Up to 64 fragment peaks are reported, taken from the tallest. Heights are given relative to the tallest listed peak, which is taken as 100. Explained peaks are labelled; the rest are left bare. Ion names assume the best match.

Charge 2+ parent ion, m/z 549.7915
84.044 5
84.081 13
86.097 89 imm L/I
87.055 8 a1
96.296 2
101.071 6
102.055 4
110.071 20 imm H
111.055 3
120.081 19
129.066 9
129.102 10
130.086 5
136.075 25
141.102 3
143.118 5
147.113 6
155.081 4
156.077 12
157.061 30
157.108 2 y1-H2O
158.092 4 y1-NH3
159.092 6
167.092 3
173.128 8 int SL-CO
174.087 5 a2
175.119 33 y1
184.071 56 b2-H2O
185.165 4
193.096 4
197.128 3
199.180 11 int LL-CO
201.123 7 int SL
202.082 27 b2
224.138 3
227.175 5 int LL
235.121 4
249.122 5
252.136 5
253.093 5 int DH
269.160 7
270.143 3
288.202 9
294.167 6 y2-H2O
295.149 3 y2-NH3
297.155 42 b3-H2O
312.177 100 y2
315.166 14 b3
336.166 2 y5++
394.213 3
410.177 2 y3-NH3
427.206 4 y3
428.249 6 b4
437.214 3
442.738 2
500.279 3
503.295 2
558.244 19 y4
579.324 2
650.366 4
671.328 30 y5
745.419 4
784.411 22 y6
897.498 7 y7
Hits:
#1 (+57.02)-GSLLIMDHR, 0.75
Observed mass: 1097.568 Da

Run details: The sample comes from Escherichia coli. The peptides result from digestion with trypsin. Instrument used: Q Exactive. Fragmentation used: HCD.